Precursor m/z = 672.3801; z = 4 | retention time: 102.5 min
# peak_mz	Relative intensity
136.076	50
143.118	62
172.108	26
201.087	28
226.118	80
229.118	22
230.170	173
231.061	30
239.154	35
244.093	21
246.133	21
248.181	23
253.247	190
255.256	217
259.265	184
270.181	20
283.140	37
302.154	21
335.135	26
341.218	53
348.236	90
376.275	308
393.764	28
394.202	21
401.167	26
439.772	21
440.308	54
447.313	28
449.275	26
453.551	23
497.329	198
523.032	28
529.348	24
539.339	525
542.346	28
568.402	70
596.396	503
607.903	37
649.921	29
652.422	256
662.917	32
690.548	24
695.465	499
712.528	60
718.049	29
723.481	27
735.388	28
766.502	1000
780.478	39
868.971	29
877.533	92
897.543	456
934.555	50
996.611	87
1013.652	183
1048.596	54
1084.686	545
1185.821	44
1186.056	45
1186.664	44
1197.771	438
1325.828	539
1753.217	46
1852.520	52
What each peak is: b6 (766.502), y2 (539.339), b4 (596.396), b5 (695.465), b7 (897.543), y1 (376.275), y3 (652.422), b3 (497.329), tag ion (230.170), y5 (877.533), b8 (996.611), internal PQ (226.118), a4 (568.402), y7 (1048.596), b2 (440.308), imm(Y) (136.076), y6 (934.555), y4 (780.478), internal GPQ (283.140), internal DD (231.061), internal GIDD (401.167), internal ID (229.118), internal VAM (302.154), internal EN (244.093), internal LGV (270.181)
Rank 1: (+229.16)-PLGVVAMVLGIDDENGPQLYK(+229.16), 99%
Modifications: a TMT 6/10/11-plex tag on the N-terminus and a TMT 6/10/11-plex tag on K21
Calculated monoisotopic mass: 2685.4817 Da
Matched intensity: 58%
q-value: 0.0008
Protein: Proteasome subunit alpha type (KIW84_013565, A0A9D5BKT1)
Protein's organism: Pisum sativum
Neutral mass: 2685.491 Da
Stretches of unproven order: P1-L2, L9-E14

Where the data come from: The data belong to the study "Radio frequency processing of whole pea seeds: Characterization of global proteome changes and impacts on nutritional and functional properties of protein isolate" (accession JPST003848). Sample from Lathyrus oleraceus subsp. oleraceus. Protein isolate from pea seeds, TMT labelling, fractionation into 8 fractions per plex, LC-MS/MS on Q Exactive. The digestion used trypsin. What were the spectra measured on? Q Exactive.